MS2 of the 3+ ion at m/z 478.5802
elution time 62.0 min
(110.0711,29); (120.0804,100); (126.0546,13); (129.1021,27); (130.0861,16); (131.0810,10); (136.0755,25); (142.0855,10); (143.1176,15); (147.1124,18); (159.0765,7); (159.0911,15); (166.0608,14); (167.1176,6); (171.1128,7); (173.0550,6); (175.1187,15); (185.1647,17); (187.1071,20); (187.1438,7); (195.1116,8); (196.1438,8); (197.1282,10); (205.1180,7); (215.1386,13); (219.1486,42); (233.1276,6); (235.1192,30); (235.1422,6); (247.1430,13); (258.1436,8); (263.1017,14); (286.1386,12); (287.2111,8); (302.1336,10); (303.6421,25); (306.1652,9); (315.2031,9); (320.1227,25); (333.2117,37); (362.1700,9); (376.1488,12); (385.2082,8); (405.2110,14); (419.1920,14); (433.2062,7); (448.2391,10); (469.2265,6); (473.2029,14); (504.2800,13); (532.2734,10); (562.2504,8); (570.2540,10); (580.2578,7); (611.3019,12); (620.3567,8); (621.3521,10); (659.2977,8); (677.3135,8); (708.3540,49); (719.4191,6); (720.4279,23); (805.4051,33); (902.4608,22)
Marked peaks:
- imm F, 120.0804
- y1-H2O, 129.1021
- y1-NH3, 130.0861
- imm Y, 136.0755
- internal GI-CO, 143.1176
- y1, 147.1124
- internal PP-CO, 167.1176
- internal GI, 171.1128
- internal DG, 173.0550
- internal PP, 195.1116
- a2, 219.1486
- b2, 247.1430
- internal FD, 263.1017
- internal DGI, 286.1386
- internal DK[Carboxymethyl], 302.1336
- y2-H2O, 315.2031
- internal FDG, 320.1227
- y2, 333.2117
- b3, 362.1700
- internal PYD, 376.1488
- b4, 419.1920
- internal FDGI, 433.2062
- y3, 448.2391
- internal PPYD, 473.2029
- a5, 504.2800
- b5, 532.2734
- internal PYDK[Carboxymethyl], 562.2504
- internal PPPYD, 570.2540
- y4, 611.3019
- internal PPYDK[Carboxymethyl], 659.2977
- y5, 708.3540
- y6, 805.4051
- y7, 902.4608
Candidate peptides:
- VFDGIPPPYDK[Carboxymethyl]K - leaning, 75%
Measured neutral mass: 1432.719 Da

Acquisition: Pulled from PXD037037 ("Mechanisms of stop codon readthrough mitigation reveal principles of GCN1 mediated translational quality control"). Organisms in this study: Caenorhabditis elegans and Homo sapiens. Protein digestion was performed with trypsin. Tandem mass spectra were obtained on Q Exactive HF by means of HCD fragmentation.